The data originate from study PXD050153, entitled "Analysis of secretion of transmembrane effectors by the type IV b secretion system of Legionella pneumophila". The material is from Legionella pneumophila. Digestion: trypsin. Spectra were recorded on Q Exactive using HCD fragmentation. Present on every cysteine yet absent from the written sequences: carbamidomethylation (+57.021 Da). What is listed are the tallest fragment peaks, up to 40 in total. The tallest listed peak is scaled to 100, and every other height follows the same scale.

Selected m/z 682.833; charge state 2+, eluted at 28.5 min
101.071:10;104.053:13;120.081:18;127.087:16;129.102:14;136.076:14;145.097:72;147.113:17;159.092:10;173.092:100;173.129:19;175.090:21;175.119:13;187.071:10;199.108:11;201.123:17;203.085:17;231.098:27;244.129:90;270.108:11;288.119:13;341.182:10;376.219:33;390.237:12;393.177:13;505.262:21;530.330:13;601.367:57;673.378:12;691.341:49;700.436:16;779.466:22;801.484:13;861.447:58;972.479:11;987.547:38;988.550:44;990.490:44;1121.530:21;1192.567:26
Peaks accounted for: 101.071 imm Q, 104.053 imm M, 129.102 y1-H2O, 145.097 a2, 147.113 y1, 159.092 imm W, 173.092 b2, 175.090 internal-AM-CO, 187.071 internal-EG, 203.085 internal-AM, 231.098 internal-ET, 244.129 b3, 376.219 y3, 505.262 y4, 691.341 y5, 861.447 y7, 972.479 y8-H2O, 990.490 y8, 1121.530 y9, 1192.567 y10
Potential peptides: {"TAAMEGIWETQK": "near certain"}
Mods: none; Elemental formula: C59H93N15O20S; Calculated monoisotopic mass: 1363.6442 Da; Intensity explained: 64%; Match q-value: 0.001; Precursor neutral mass: 1363.651 Da; Order not fixed by the main ion series: T1-A2, G6-I7, T10-Q11